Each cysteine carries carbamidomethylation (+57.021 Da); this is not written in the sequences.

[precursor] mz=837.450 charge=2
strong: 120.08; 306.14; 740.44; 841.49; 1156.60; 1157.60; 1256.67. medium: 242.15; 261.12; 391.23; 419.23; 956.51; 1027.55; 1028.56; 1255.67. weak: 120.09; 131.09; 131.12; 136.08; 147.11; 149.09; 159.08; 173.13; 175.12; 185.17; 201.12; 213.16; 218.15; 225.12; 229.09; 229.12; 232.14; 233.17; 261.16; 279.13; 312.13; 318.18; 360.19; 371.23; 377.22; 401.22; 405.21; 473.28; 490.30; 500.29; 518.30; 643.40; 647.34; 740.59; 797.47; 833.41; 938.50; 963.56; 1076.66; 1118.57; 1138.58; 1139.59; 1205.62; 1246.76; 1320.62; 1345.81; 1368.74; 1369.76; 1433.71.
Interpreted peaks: [(175.12, "y1"), (232.14, "y2"), (473.28, "y4"), (643.40, "y6"), (740.44, "y7"), (841.49, "y8"), (956.51, "y9"), (1027.55, "y10"), (1156.60, "y11"), (1255.67, "y12"), (1368.74, "y13"), (159.08, "b2"), (306.14, "b3"), (419.23, "b4"), (518.30, "b5"), (647.34, "b6"), (833.41, "b8"), (938.50, "y9-18"), (1138.58, "y11-18"), (1139.59, "y11-17"), (401.22, "b4-18"), (500.29, "b5-18"), (391.23, "a4"), (490.30, "a5"), (185.17, "internal-IV-28"), (201.12, "internal-VE-28"), (213.16, "internal-IV"), (229.12, "internal-VE"), (233.17, "internal-FI-28"), (242.15, "internal-IQ"), (261.16, "internal-FI"), (318.18, "internal-GFI"), (120.08, "immonium F"), (1028.56, "y10 isotope"), (1157.60, "y11 isotope"), (1256.67, "y12 isotope")]
Interpretation: TGFIVEADTPGIQIGR
Chance of being right: 0.99
Chemical formula: C74H120N20O24; Matched intensity: 83%; Bonds covered: 12 of 15; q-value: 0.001; Source protein: Medium-chain specific acyl-CoA dehydrogenase, mitochondrial (ACADM, P11310); Organism: Homo sapiens; Neutral mass: 1672.885 Da

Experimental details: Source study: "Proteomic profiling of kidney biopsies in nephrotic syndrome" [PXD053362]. Sample source (organism): Homo sapiens. The protease used was trypsin. Spectra were recorded on Orbitrap Exploris 480 using HCD fragmentation.